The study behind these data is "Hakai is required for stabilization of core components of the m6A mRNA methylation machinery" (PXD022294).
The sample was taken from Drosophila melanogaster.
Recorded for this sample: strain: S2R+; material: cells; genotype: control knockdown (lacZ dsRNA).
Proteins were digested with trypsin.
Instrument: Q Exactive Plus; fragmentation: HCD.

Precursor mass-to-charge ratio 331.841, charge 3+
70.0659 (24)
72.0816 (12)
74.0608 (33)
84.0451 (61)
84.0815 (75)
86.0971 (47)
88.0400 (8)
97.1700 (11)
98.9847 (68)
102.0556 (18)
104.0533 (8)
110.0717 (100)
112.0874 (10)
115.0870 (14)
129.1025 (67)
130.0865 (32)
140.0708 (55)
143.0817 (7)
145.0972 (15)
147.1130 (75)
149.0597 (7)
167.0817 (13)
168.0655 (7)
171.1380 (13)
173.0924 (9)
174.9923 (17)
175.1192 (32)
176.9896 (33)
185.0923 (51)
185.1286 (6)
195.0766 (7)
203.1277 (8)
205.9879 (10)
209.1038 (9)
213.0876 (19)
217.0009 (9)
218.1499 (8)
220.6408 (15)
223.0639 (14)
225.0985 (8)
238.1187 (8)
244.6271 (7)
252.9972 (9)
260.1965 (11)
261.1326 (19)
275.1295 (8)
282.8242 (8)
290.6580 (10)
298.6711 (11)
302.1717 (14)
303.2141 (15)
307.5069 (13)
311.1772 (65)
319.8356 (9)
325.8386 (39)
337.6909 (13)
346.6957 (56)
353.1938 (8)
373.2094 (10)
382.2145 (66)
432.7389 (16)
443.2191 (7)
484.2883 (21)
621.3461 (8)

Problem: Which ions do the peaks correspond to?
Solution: y1 +K = 147.1130, y1^2+ = 74.0608, y2 +L = 260.1965, y4 +SH = 484.2883, y5 +H = 621.3461, y5^2+ = 311.1772, y6^2+ +A = 346.6957, y7^2+ +A = 382.2145, y8^2+ +T = 432.7389, y1-H2O = 129.1025, y1-NH3 = 130.0865, y5-H2O^2+ = 302.1717, y6-H2O^2+ = 337.6909, y7-H2O^2+ = 373.2094, b2-H2O = 213.0876, a1 = 102.0556, parent-H2O^3+ = 325.8386, internal-AA-CO = 115.0870, internal-AA = 143.0817, internal-TA-CO = 145.0972, internal-TA = 173.0924, internal-AH = 209.1038, internal-HS = 225.0985, imm(E-H2O) = 84.0451, imm(K-NH3) = 84.0815, imm(L/I) = 86.0971, imm(H) = 110.0717

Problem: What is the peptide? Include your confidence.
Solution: ETAAHSHLK
Probability: 0.99

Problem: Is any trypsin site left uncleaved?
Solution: The peptide contains none.

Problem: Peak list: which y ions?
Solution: y1, y2, y4, y5, y6, y7 and y8.

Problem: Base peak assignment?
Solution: m/z 110.0717: imm(H), the immonium ion of histidine.

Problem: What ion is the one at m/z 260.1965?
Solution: Peak at m/z 260.1965, assigned y2: the last 2 residues (LK), charge 1+.